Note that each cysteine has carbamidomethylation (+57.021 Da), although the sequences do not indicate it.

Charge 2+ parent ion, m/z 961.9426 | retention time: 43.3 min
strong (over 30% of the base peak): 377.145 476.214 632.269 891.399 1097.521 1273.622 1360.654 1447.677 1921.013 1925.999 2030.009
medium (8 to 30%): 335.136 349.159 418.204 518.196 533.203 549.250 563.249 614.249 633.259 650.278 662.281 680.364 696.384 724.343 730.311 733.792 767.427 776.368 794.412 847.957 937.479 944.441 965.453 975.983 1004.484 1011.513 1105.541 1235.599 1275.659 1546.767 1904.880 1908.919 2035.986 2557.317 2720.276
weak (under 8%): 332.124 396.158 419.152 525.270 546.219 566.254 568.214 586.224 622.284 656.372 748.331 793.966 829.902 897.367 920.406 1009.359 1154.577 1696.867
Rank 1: DNFVSSPATIDNIMNER
Assignment confidence: 99%
Other possibilities: -
Error: -6.9 ppm | Bond coverage: 10 of 16 | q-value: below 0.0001 | Source protein: SusD family protein (SAMN05444388_10927, A0A1M5RW15) | Species: Flavobacterium johnsoniae | Precursor neutral mass: 1921.871 Da
Fragment ions: {"418.204": "y3", "549.250": "y4", "776.368": "y6", "891.399": "y7", "1004.484": "y8", "1105.541": "y9", "1273.622": "y11", "1360.654": "y12", "1447.677": "y13", "724.343": "y13^2", "1546.767": "y14", "377.145": "b3", "476.214": "b4", "563.249": "b5", "650.278": "b6", "546.219": "b5-NH3", "632.269": "b6-H2O", "633.259": "b6-NH3", "730.311": "b7-NH3", "622.284": "a6"}

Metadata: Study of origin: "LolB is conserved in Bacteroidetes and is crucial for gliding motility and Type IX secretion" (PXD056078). Species: Flavobacterium johnsoniae. Protease for the digest: trypsin. Instrument = timsTOF Pro.